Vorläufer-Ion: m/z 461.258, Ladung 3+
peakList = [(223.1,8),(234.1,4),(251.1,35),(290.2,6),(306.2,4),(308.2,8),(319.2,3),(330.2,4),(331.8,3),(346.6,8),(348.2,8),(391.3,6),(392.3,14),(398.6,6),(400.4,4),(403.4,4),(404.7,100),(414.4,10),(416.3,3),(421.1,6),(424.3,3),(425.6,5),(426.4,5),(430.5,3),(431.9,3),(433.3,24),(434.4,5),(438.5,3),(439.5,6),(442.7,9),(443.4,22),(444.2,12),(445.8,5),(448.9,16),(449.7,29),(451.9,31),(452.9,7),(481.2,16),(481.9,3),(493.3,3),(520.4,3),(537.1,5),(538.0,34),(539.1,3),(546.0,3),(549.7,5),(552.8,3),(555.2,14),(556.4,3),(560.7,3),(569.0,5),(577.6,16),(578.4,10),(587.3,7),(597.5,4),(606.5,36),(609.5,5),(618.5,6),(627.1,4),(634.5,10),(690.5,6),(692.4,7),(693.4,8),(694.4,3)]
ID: GIHIGVLHGTYSK (confidence 0.99)
PTMs: none; Molecular formula: C63H100N18O17; Monoisotopic mass: 1380.7514 Da; Observed mass: 1380.752 Da
Matched peaks:
* 404.7 = y11^3
* 606.5 = y11^2
* 538.0 = y10^2
* 481.2 = y9^2 or y4-17
* 555.2 = y5
* 414.4 = b8^2
* 442.7 = b9^2
* 308.2 = b3
* 692.4 = y6
* 690.5 = b7
* 234.1 = y2
* 556.4 = y5 M+1

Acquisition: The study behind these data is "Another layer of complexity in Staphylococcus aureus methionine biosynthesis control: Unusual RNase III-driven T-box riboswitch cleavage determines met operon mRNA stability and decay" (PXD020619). Taxon: Staphylococcus aureus subsp. aureus str. Newman. The enzyme used for digestion was trypsin. Fragmentation method: CID. Fragment m/z values are accurate only to about 0.5.